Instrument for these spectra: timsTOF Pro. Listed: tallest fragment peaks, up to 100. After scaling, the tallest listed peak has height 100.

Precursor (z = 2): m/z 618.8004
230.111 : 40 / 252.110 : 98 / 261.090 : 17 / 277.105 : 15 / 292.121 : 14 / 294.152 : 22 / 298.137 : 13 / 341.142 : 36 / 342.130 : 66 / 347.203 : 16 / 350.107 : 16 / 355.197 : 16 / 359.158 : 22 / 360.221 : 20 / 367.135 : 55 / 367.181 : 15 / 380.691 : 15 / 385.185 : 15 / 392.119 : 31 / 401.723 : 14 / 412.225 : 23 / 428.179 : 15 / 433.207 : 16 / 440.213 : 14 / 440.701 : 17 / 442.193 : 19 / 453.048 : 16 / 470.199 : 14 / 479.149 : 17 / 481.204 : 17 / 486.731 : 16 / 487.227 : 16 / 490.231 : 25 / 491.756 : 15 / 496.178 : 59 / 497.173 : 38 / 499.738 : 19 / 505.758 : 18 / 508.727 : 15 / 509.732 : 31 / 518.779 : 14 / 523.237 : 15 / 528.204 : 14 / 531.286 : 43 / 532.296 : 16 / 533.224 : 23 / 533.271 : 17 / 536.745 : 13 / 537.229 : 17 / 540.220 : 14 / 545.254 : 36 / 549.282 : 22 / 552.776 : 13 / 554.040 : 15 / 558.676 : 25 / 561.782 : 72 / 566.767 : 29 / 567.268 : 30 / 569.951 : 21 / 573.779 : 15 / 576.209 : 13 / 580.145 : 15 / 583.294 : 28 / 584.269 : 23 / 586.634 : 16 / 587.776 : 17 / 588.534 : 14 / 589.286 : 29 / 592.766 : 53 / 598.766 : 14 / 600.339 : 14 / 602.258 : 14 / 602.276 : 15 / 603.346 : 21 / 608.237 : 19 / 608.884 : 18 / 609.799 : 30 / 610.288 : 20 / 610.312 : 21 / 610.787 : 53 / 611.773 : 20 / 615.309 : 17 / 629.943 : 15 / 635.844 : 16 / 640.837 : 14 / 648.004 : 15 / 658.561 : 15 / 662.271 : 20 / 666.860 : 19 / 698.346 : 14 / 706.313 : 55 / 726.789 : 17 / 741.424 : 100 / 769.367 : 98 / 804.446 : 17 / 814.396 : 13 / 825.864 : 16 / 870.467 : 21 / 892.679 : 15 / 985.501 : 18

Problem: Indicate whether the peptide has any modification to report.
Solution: No, nothing to report.

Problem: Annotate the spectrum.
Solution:
  347.203 y3
  531.286 y5
  741.424 y7
  870.467 y8
  985.501 y9
  561.782 y10++
  252.110 b2
  367.135 b3
  496.178 b4
  706.313 b6
  552.776 y10-H2O++
  350.107 b3-NH3
  479.149 b4-NH3
  576.209 b5-NH3
  523.237 b10-NH3++
  609.799 parent-H2O++
  610.288 parent-NH3++
  342.130 internal-DEP

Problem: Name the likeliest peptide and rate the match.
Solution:
  NHDEPLPSATR (prob. 0.99)

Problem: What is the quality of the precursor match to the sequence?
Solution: We calculate m/z 618.8020, so the error is -2.6 ppm.

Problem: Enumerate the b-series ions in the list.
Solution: b2, b3, b4 and b6.

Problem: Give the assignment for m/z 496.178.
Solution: The identity of the m/z 496.178 peak is b4: the first 4 residues (NHDE), charge 1+.

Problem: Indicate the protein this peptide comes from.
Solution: Oil body-associated protein 1A (LOC101500351, A0A1S2YB75, Cicer arietinum), residues 226 to 236.